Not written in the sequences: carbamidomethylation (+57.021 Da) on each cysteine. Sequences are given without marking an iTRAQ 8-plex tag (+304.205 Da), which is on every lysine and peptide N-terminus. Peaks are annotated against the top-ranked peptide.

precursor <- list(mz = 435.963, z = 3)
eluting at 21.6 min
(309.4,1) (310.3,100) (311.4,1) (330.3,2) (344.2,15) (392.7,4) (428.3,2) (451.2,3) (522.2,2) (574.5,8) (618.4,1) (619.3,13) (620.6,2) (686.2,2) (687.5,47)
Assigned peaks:
| m/z | ion |
|---|---|
| 451.2 | y(1) +K |
| 522.2 | y(2) +A |
| 619.3 | y(3) +P |
| 310.3 | y(3)++ |
| 574.5 | b(3) +LVG |
| 687.5 | b(4) +I |
| 344.2 | b(4)++ |
| 392.7 | b(5)++ +P |
Best hit: LVGIPAK
Certainty: confident, 99%
Modified residues: only the fixed ones
Chemical formula: C47[13C]14H108N14[15N]2O14
Explained intensity: 95%
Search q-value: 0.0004
Source protein: Import motor subunit, mitochondrial (SSC1, P0CS90)
Protein's organism: Saccharomyces cerevisiae
Observed mass: 1304.867 Da
Stretches of unproven order: L1-G3

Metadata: This sample is of Saccharomyces cerevisiae origin. Protein cleavage by trypsin. Fragmentation was carried out by CID. The fragment scans are low resolution (about ±0.5 m/z).